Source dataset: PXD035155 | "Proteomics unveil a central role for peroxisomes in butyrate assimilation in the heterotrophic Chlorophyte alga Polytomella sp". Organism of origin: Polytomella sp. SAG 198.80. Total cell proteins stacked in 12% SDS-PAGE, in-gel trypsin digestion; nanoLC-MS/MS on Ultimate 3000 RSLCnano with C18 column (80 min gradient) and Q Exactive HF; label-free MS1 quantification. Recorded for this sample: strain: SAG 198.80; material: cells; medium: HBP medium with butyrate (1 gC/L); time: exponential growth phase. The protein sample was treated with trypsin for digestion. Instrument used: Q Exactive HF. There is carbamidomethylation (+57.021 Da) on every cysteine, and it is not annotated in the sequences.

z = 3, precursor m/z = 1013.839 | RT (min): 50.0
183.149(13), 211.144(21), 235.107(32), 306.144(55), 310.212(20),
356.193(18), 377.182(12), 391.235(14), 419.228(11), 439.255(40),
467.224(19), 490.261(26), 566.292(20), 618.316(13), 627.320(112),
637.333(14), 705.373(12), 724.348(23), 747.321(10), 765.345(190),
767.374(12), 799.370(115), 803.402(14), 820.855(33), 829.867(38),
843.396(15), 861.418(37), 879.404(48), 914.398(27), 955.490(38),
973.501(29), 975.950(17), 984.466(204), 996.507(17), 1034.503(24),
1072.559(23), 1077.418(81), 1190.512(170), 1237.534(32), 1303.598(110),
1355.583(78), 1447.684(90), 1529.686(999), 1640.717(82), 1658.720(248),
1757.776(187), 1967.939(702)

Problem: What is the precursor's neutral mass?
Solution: 3038.495 Da. Working: subtract the proton mass 1.00728 from the m/z, then multiply by 3.

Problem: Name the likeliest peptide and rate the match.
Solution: YAAIAQNAGLVPIVEPEILM(diox)DGDHSIDR - 0.90

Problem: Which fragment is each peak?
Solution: 627.320 (y5); 799.370 (y7); 914.398 (y8); 1077.418 (y9); 1190.512 (y10); 1303.598 (y11); 1529.686 (y13); 765.345 (y13++); 1658.720 (y14); 829.867 (y14++); 1757.776 (y15); 879.404 (y15++); 1967.939 (y17); 984.466 (y17++); 235.107 (b2); 306.144 (b3); 419.228 (b4); 490.261 (b5); 618.316 (b6); 803.402 (b8); 973.501 (b10); 1072.559 (b11); 724.348 (y6-H2O); 1640.717 (y14-H2O); 820.855 (y14-H2O++); 975.950 (y17-NH3++); 843.396 (b9-NH3); 955.490 (b10-H2O); 391.235 (a4); 183.149 (int(PI-CO)); 211.144 (int(PI)); 310.212 (int(LVP)); 356.193 (int(NAGL)); 439.255 (int(PIVE))